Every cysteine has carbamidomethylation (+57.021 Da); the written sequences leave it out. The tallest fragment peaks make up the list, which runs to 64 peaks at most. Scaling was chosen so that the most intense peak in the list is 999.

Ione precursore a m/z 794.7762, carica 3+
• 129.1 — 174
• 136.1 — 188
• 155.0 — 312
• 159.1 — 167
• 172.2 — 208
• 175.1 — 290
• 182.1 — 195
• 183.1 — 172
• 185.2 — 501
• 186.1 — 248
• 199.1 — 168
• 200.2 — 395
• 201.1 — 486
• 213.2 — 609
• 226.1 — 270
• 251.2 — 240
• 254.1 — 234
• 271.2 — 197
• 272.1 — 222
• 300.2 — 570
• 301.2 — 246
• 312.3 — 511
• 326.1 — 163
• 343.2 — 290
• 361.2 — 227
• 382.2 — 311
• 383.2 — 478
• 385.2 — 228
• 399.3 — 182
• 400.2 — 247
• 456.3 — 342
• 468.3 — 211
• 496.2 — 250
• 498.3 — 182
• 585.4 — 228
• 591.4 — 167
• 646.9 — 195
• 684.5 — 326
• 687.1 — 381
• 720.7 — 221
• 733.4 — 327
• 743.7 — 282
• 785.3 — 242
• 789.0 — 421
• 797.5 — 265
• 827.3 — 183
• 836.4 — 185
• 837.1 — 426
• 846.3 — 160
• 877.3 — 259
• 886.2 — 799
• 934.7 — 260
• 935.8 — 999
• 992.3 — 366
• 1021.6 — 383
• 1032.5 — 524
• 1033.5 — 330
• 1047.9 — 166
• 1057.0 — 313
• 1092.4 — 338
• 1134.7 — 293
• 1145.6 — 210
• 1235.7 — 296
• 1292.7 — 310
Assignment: QAAEIVVGELHTLSHLVELPAR [very strong, 99%]
Mods: none | Molecular formula: C106H176N30O32 | Share of listed intensity explained: 52% | Cleavages seen: 18 of 21 | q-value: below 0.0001 | Source protein: Methionine synthase, vitamin-B12 independent (MSMEG_2359, A0QUW4) | Position in protein: 20-41 | Protein's organism: Mycolicibacterium smegmatis
Assignments: 935.8 y17²⁺, 886.2 y16²⁺, 383.2 b4-NH3, 789.0 precursor-H2O³⁺, 200.2 b2, 1021.6 y9, 687.1 y12²⁺, 992.3 y18²⁺, 456.3 y4, 1092.4 y20²⁺, 684.5 y6, 1057.0 y19²⁺, 382.2 b4-H2O, 1235.7 y11, 1134.7 y10, 175.1 y1, 343.2 y3, 743.7 y13²⁺, 797.5 y7, 934.7 y8, 496.2 b5-NH3 or y13³⁺, 400.2 b4, 254.1 b3-NH3, 585.4 y5, 172.2 a2 or y3²⁺, 271.2 b3, 182.1 b2-H2O, 136.1 b3²⁺, 836.4 y15²⁺, 399.3 y7²⁺, 591.4 y16³⁺, 326.1 y3-NH3

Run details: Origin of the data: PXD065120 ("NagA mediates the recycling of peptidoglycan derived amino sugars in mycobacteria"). This one is from Mycolicibacterium smegmatis. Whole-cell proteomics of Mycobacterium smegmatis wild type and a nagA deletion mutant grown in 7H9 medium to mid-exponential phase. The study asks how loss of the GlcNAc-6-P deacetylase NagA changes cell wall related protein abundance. Recorded for this sample: material: whole cells; medium: Middlebrook 7H9; time: mid-exponential phase (OD600 0.8); genotype: wild type. Protease used: trypsin. Spectra were acquired on Orbitrap Fusion. Fragments were measured at unit resolution, so match them within 0.5 m/z.